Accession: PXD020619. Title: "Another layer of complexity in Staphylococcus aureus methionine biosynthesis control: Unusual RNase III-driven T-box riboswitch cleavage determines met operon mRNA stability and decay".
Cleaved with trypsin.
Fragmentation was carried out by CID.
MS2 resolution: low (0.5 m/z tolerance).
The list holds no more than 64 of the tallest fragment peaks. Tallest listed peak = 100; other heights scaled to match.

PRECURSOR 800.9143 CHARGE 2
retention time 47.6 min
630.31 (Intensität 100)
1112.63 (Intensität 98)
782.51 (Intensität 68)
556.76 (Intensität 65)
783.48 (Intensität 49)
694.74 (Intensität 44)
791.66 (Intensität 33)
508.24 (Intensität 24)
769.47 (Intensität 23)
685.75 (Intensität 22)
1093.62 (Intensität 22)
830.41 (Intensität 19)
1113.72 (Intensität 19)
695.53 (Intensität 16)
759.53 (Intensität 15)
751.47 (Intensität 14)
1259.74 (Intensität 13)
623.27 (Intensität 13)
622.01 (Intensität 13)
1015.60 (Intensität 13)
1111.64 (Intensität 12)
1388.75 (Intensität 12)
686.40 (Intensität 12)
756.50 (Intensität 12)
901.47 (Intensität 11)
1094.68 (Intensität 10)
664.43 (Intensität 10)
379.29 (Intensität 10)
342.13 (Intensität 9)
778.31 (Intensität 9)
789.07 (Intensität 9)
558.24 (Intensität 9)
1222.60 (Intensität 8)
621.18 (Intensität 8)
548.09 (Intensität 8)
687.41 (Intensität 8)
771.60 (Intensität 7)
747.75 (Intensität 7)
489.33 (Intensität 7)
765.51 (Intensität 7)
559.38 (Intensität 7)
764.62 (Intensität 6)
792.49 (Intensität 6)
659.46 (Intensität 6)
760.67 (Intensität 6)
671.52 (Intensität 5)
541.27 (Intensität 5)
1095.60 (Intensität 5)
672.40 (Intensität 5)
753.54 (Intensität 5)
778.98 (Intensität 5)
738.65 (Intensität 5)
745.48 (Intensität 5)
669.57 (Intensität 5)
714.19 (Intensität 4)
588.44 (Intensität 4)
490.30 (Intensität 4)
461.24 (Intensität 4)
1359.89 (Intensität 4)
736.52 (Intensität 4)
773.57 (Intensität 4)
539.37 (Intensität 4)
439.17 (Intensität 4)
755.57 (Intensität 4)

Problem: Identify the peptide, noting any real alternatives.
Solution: VIEFPNAAK(+8)DEHGR(+10)
Posterior probability: 0.99

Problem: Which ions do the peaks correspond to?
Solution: b3 342.13 | y3 379.29 | a4 461.24 | b4 489.33 | y4 508.24 | y10^2 556.76 | a5 558.24 | y5 623.27 | y11^2 630.31 | y12^2 694.74 | y13^2 751.47 | b7-H2O 753.54 | y6 759.53 | y6 iso1 760.67 | b7 771.60 | prec-H2O^2 791.66 | y7 830.41 | y8 901.47 | y9 1015.60 | b10 1093.62 | b10 iso1 1094.68 | y10 1112.63 | y10 iso1 1113.72 | b11 1222.60 | y11 1259.74 | b12 1359.89 | y12 1388.75

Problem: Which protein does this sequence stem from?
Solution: Inosine-5'-monophosphate dehydrogenase (guaB, P65169), residues 206 to 219.

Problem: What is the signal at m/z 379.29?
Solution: Assignment for m/z 379.29: y3, i.e. the last 3 residues (HGR), charge 1+.

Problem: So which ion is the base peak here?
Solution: m/z 630.31 is due to y11^2, that is, the last 11 residues (FPNAAKDEHGR), charge 2+.